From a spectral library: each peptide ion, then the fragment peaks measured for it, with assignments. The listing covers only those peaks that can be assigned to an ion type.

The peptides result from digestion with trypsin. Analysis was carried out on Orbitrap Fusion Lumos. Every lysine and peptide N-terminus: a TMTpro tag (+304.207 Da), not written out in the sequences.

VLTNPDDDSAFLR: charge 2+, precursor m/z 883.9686
#1 593.340,100 "y5"
#2 708.367,64 "y6"
#3 404.283,62 "b1"
#4 823.394,46 "y7"
#5 1363.647,43 "y12"
#6 732.458,39 "b4"
#7 1035.473,36 "y9"
#8 517.368,30 "b2"
#9 376.287,24 "a1"
#10 1250.563,22 "y11"
#11 618.413,21 "b3"
#12 175.119,19 "y1"
#13 1149.519,14 "y10"
#14 1174.595,12 "b8"
#15 305.214,10 "cleaved tag"
#16 874.958,9 "parent-H2O++"
#17 1059.562,9 "b7"
#18 271.176,9 "y2-NH3"
#19 714.447,9 "b4-H2O"
#20 443.140,8 "int(PDDD)"
#21 944.542,8 "b6"
#22 1132.486,7 "y10-NH3"
#23 600.407,5 "b3-H2O"
#24 489.371,5 "a2"
#25 418.246,4 "y3-NH3"
#26 704.462,4 "a4"
Match confidence: 99%